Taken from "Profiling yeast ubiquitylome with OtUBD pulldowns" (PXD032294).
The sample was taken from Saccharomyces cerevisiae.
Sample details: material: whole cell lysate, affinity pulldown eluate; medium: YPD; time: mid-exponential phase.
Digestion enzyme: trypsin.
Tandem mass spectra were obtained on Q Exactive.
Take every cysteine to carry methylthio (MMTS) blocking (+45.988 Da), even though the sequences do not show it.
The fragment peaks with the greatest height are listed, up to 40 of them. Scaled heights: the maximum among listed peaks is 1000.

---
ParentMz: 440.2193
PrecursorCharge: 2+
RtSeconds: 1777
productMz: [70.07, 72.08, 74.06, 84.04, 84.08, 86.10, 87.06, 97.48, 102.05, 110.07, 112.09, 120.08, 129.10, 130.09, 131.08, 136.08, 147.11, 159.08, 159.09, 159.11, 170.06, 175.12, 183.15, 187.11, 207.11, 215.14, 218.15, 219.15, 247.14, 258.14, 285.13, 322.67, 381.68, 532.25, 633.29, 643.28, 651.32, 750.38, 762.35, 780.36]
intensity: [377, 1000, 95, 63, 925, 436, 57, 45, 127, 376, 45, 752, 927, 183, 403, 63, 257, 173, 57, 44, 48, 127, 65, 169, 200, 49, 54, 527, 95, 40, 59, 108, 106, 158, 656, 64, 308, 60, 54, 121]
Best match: VFTENNR
How sure: 0.95
Mass error: -0.7 ppm
Intensity explained: 42%
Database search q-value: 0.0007
Neutral mass: 878.424 Da
Residues whose order the peaks leave open: E4-N6
Labelled peaks:
y1	175.12
y4	532.25
y5	633.29
y6	780.36
b2	247.14
y6-H2O	762.35
y6-H2O++	381.68
a2	219.15
immonium V	72.08
immonium T	74.06
immonium E-H2O	84.04
immonium N	87.06
immonium E	102.05
immonium R-NH3	112.09
immonium F	120.08